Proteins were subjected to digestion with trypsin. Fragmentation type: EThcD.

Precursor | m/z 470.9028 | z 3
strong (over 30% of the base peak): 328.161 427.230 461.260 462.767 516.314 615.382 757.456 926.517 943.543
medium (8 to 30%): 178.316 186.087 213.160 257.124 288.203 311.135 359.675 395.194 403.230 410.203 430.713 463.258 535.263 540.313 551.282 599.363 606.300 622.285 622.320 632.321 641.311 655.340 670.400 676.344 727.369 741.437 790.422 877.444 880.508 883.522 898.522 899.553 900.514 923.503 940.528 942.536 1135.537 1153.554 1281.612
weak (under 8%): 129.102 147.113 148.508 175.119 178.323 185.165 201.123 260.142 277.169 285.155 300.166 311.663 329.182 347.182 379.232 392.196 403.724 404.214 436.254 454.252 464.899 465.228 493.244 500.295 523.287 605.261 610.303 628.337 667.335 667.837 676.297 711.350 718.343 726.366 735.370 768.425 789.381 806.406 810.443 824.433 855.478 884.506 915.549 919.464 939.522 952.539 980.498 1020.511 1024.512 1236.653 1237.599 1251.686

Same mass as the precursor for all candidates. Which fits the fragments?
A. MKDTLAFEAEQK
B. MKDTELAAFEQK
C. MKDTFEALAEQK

B = MKDTELAAFEQK.

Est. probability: 99%
Ion assignments: 129.102 [y1-H2O+], 147.113 [y1+], 260.142 [b2+], 277.169 [c2+], 311.663 [y5++], 347.182 [y6++], 359.675 [b6++], 392.196 [c3+], 395.194 [b7++], 403.724 [y7++], 404.214 [y3+], 430.713 [b8++], 464.899 [precursor-H2O+++], 465.228 [precursor-NH3+++], 493.244 [c4+], 535.263 [z4+], 551.282 [y4+], 605.261 [b5+], 606.300 [z5+], 622.285 [c5+], 622.320 [y5+], 632.321 [z11++], 641.311 [c11++], 718.343 [b6+], 735.370 [c6+], 789.381 [b7+], 790.422 [z7+], 806.406 [c7+], 877.444 [c8+], 919.464 [z8+], 1020.511 [z9+], 1024.512 [c9+], 1135.537 [z10+], 1153.554 [c10+], 1281.612 [c11+]
Another precursor seems to contribute: ANAAVIDLR (2+), giving 175.119 [y1+], 186.087 [b2+], 257.124 [b3+], 288.203 [y2+], 328.161 [b4+], 403.230 [y3+], 427.230 [b5+], 516.314 [y4+], 540.313 [b6+], 615.382 [y5+], 655.340 [b7+], 757.456 [y7+], 768.425 [b8+]